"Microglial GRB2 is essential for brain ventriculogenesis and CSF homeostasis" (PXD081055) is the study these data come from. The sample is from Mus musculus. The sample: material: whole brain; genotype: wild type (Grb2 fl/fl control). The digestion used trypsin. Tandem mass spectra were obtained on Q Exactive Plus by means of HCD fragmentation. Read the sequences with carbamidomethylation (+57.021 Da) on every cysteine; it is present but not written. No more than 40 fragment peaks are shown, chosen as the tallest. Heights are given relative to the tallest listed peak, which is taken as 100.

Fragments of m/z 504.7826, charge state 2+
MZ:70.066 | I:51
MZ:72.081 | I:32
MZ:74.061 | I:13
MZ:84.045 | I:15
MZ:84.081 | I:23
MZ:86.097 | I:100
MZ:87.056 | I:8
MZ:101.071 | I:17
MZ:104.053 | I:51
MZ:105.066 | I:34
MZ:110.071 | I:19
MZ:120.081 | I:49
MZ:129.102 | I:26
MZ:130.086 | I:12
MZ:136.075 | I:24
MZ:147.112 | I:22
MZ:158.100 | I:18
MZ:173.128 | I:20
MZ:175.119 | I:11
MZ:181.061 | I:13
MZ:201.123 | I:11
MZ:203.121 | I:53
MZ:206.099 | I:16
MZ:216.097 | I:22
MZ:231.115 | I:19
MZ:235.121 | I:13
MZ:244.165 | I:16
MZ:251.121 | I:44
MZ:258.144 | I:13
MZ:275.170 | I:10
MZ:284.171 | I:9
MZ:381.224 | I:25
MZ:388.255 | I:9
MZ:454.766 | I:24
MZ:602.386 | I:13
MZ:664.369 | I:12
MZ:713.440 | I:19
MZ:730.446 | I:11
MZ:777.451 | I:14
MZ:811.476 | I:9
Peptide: MFQTLIQK
Confidence: very strong, 99%
Molecular formula: C46H77N11O12S; Error: +3.2 ppm; Matched intensity: 46%; Source protein: ATP synthase F(0) complex subunit j, mitochondrial (Atp5mj, P56379); Observed mass: 1007.551 Da; Order not shown by the fragments: M1-F2, T4-L5
Marked peaks: 74.061 = imm(T); 84.045 = imm(Q-17); 84.081 = imm(K-17); 86.097 = imm(L/I); 101.071 = imm(Q); 104.053 = imm(M); 120.081 = imm(F); 129.102 = y1-18; 130.086 = y1-17; 147.112 = y1; 251.121 = a2; 258.144 = y2-17; 275.170 = y2; 388.255 = y3; 602.386 = y5; 730.446 = y6